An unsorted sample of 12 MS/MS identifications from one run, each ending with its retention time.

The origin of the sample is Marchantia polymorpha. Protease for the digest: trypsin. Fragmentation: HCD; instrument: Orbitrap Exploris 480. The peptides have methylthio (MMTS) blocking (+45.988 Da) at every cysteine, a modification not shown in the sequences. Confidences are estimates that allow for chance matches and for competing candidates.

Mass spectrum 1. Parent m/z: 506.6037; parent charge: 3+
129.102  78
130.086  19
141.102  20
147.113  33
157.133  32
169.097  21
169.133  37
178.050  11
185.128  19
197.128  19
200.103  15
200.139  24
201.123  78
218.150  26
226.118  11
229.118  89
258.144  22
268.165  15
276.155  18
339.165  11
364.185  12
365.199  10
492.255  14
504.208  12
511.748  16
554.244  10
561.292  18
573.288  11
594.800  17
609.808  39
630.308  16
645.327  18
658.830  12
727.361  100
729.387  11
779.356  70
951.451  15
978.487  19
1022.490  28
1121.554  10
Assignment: LAQQVAKPQYDEK - 0.99
Peak labels: 147.113 (y1), 276.155 (y2), 554.244 (y4), 779.356 (y6), 978.487 (y8), 185.128 (b2), 129.102 (y1-18), 130.086 (y1-17), 258.144 (y2-18), 594.800 (y10-17(2+)), 658.830 (y11-17(2+)), 157.133 (a2), 504.208 (int(PQYD))
Likely interfering peptide: VEAPVASHPGPEEAK (3+), giving 218.150 (y2), 229.118 (b2), 573.288 (y5), 630.308 (y6), 727.361 (y7), 951.451 (y9), 1022.490 (y10), 1121.554 (y11)
Elution time: 32.2 minutes

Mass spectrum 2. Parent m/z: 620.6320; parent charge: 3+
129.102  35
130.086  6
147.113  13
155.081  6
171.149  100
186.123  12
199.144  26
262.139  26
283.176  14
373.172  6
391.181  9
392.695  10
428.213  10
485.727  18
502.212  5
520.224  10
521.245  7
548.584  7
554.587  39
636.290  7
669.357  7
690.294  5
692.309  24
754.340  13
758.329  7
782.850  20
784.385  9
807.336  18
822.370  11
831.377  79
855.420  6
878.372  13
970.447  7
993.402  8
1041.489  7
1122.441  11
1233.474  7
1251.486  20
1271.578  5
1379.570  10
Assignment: VVPGKKEEDADATEEDK - 0.99
Peak labels: 147.113 (y1), 262.139 (y2), 391.181 (y3), 520.224 (y4), 692.309 (y6), 807.336 (y7), 878.372 (y8), 993.402 (y9), 1122.441 (y10), 1251.486 (y11), 1379.570 (y12), 690.294 (y12(2+)), 754.340 (y13(2+)), 782.850 (y14(2+)), 831.377 (y15(2+)), 554.587 (y15(3+)), 199.144 (b2), 129.102 (y1-18), 130.086 (y1-17), 373.172 (y3-18), 502.212 (y4-18), 1233.474 (y11-18), 822.370 (y15-18(2+)), 171.149 (a2), 155.081 (int(PG)), 186.123 (int(GK)), 283.176 (int(PGK)), 669.357 (int(PGKKEE))
Elution time: 20.1 minutes

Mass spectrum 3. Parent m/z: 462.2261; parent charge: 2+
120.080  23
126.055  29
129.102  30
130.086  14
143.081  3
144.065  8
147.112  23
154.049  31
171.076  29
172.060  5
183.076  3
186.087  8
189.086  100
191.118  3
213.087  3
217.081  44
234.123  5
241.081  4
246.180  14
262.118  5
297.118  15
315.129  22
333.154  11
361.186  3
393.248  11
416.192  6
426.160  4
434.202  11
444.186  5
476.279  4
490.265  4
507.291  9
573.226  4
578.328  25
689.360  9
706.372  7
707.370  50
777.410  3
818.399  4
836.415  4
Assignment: SEEANFVK - 0.99
Peak labels: 147.112 (y1), 246.180 (y2), 393.248 (y3), 507.291 (y4), 578.328 (y5), 707.370 (y6), 836.415 (y7), 217.081 (b2), 129.102 (y1-18), 130.086 (y1-17), 490.265 (y4-17), 689.360 (y6-18), 818.399 (y7-18), 189.086 (a2), 186.087 (int(AN)), 234.123 (int(NF-28)), 262.118 (int(NF)), 297.118 (int(EAN-18)), 315.129 (int(EAN)), 333.154 (int(ANF)), 361.186 (int(NFV)), 120.080 (imm F)
Elution time: 36.2 minutes

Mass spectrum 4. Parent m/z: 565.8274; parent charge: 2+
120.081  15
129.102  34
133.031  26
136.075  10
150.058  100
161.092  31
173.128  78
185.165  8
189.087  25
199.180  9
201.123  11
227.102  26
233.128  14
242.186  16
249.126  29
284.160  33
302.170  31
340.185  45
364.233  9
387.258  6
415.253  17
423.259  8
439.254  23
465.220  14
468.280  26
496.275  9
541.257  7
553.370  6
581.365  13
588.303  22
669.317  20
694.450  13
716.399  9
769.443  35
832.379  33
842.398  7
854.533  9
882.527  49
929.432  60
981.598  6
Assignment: TSILKPEIVM - 0.99
Peak labels: 150.058 (y1), 249.126 (y2), 588.303 (y5), 716.399 (y6), 189.087 (b2), 302.170 (b3), 415.253 (b4), 769.443 (b7), 882.527 (b8), 981.598 (b9), 284.160 (b3-18), 161.092 (a2), 387.258 (a4), 854.533 (a8), 173.128 (int(SI-28)), 201.123 (int(SI)), 227.102 (int(PE)), 242.186 (int(LK)), 340.185 (int(PEI)), 439.254 (int(PEIV)), 468.280 (int(LKPE))
Elution time: 83.8 minutes

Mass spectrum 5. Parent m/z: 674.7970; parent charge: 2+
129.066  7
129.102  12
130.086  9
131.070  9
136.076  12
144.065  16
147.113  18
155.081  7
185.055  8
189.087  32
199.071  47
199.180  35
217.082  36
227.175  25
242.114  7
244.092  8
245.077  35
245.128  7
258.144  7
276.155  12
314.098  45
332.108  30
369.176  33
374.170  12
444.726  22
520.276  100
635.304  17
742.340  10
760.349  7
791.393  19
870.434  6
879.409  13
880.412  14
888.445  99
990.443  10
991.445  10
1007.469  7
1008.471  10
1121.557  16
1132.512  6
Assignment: DTDEPGVDPFEK - 0.99
Peak labels: 147.113 (y1), 276.155 (y2), 520.276 (y4), 635.304 (y5), 791.393 (y7), 888.445 (y8), 444.726 (y8(2+)), 1132.512 (y10), 217.082 (b2), 332.108 (b3), 129.102 (y1-18), 130.086 (y1-17), 258.144 (y2-18), 870.434 (y8-18), 199.071 (b2-18), 314.098 (b3-18), 189.087 (a2), 155.081 (int(PG)), 245.077 (int(DE)), 245.128 (int(PF)), 369.176 (int(PGVD)), 374.170 (int(PFE))
Elution time: 72.1 minutes

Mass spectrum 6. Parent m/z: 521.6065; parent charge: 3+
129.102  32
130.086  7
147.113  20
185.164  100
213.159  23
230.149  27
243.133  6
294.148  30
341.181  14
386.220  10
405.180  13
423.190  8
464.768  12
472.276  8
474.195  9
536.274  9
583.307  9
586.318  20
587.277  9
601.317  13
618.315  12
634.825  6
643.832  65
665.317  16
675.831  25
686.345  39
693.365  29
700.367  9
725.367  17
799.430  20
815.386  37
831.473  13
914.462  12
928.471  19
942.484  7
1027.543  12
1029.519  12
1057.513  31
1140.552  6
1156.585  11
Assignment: LVDSRDIVELEM(+15.99)K - 0.99
Peak labels: 147.113 (y1), 294.148 (y2), 423.190 (y3), 536.274 (y4), 665.317 (y5), 618.315 (y10(2+)), 675.831 (y11(2+)), 725.367 (y12(2+)), 213.159 (b2), 686.345 (b6), 799.430 (b7), 1027.543 (b9), 129.102 (y1-18), 130.086 (y1-17), 230.149 (y2-64), 405.180 (y3-18), 472.276 (y4-64), 601.317 (y5-64), 586.318 (y10-64(2+)), 643.832 (y11-64(2+)), 693.365 (y12-64(2+)), 185.164 (a2), 243.133 (int(EL)), 474.195 (int(DSRD))
Elution time: 65.6 minutes

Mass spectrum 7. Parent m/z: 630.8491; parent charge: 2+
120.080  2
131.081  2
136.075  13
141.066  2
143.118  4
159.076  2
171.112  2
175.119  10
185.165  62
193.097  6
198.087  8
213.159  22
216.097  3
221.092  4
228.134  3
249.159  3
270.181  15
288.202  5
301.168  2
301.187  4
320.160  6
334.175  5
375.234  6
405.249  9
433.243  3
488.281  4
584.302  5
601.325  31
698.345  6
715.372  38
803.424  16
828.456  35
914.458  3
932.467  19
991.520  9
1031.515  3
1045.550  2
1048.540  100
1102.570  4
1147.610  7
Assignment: LVGYINPESLR - 0.99
Peak labels: 175.119 (y1), 288.202 (y2), 375.234 (y3), 601.325 (y5), 301.168 (y5(2+)), 715.372 (y6), 828.456 (y7), 991.520 (y8), 1048.540 (y9), 1147.610 (y10), 213.159 (b2), 270.181 (b3), 433.243 (b4), 584.302 (y5-17), 698.345 (y6-17), 1031.515 (y9-17), 185.165 (a2), 405.249 (a4), 193.097 (int(GY-28)), 221.092 (int(GY)), 228.134 (int(IN)), 320.160 (int(VGY)), 334.175 (int(GYI)), 136.075 (imm Y)
Elution time: 79.6 minutes

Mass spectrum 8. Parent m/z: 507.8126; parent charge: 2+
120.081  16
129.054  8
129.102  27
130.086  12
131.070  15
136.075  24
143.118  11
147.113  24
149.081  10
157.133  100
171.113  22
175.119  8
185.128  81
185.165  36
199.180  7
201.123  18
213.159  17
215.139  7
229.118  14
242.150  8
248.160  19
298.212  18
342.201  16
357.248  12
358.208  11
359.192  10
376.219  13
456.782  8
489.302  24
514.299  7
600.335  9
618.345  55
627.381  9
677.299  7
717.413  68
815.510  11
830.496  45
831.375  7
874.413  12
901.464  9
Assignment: ALLVELQTK - 0.99
Peak labels: 147.113 (y1), 248.160 (y2), 376.219 (y3), 489.302 (y4), 618.345 (y5), 717.413 (y6), 830.496 (y7), 185.128 (b2), 298.212 (b3), 129.102 (y1-18), 130.086 (y1-17), 358.208 (y3-18), 359.192 (y3-17), 600.335 (y5-18), 157.133 (a2), 185.165 (int(LV-28)), 201.123 (int(VE-28)), 213.159 (int(LV)), 229.118 (int(VE)), 242.150 (int(LQ)), 342.201 (int(LVE))
Elution time: 70.8 minutes

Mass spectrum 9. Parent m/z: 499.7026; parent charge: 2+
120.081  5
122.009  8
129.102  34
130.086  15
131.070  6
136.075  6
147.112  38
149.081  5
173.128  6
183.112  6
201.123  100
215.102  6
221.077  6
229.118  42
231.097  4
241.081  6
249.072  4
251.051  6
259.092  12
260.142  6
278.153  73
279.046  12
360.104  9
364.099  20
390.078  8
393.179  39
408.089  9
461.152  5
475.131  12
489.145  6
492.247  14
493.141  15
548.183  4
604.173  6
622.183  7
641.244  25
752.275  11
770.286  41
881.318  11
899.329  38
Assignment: VEECVDMK - 0.99
Peak labels: 147.112 (y1), 278.153 (y2), 393.179 (y3), 492.247 (y4), 641.244 (y5), 770.286 (y6), 899.329 (y7), 229.118 (b2), 129.102 (y1-18), 130.086 (y1-17), 260.142 (y2-18), 752.275 (y6-18), 881.318 (y7-18), 489.145 (b4-18), 201.123 (a2), 215.102 (int(VD)), 221.077 (int(CV-28)), 231.097 (int(EE-28)), 241.081 (int(EE-18)), 249.072 (int(CV)), 251.051 (int(EC-28)), 259.092 (int(EE)), 279.046 (int(EC)), 364.099 (int(CVD)), 390.078 (int(EEC-18)), 408.089 (int(EEC)), 493.141 (int(ECVD))
Elution time: 53.3 minutes

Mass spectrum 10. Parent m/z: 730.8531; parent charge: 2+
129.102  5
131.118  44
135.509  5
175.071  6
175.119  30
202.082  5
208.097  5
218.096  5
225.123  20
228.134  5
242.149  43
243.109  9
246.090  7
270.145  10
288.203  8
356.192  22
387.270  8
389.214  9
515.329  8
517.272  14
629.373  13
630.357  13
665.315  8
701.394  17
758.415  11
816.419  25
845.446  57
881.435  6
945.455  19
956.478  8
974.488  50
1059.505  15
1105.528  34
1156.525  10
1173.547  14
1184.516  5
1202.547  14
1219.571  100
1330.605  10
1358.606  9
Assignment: SSLNNEDALQVDR - 0.99
Peak labels: 175.119 (y1), 389.214 (y3), 517.272 (y4), 630.357 (y5), 701.394 (y6), 816.419 (y7), 945.455 (y8), 1059.505 (y9), 1173.547 (y10), 175.071 (b2), 1156.525 (y10-17), 270.145 (b3-18)
Likely interfering peptide: LQNMESENQVLR (2+), giving 242.149 (b2), 288.203 (y2), 356.192 (b3), 387.270 (y3), 515.329 (y4), 629.373 (y5), 758.415 (y6), 845.446 (y7), 974.488 (y8), 1105.528 (y9), 1219.571 (y10)
Elution time: 54.6 minutes

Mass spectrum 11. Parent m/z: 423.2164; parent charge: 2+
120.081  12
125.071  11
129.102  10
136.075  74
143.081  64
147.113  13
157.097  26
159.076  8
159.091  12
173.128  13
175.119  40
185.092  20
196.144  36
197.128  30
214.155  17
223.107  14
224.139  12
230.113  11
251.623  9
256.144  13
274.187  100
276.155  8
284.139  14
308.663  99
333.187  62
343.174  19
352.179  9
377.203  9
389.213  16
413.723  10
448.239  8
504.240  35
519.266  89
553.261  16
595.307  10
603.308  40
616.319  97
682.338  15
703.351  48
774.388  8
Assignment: AASPWSAR - 0.99
Peak labels: 175.119 (y1), 333.187 (y3), 519.266 (y4), 616.319 (y5), 308.663 (y5(2+)), 703.351 (y6), 352.179 (y6(2+)), 774.388 (y7), 143.081 (b2), 230.113 (b3), 251.623 (y4-17(2+)), 343.174 (y6-18(2+)), 125.071 (b2-18), 157.097 (int(SP-28)), 159.076 (int(AS)), 185.092 (int(SP)), 256.144 (int(PW-28)), 284.139 (int(PW)), 159.091 (imm W)
Elution time: 41.2 minutes

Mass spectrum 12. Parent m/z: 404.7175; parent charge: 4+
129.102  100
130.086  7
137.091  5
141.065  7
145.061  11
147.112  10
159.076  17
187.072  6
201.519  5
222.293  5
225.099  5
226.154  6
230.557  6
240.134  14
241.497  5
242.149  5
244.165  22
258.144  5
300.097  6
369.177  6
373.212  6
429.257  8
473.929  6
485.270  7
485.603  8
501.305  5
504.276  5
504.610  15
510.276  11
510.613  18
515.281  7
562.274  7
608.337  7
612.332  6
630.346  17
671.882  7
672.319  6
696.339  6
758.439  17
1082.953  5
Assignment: SGEKEEVVKEEKPK - 0.99
Peak labels: 147.112 (y1), 244.165 (y2), 501.305 (y4), 630.346 (y5), 758.439 (y6), 429.257 (y7(2+)), 671.882 (y11(2+)), 510.276 (y13(3+)), 145.061 (b2), 129.102 (y1-18), 130.086 (y1-17), 226.154 (y2-18), 242.149 (y4-18(2+)), 612.332 (y5-18), 515.281 (int(KEEK)), 510.613 (y13(3+) isotope)
Elution time: 15.6 minutes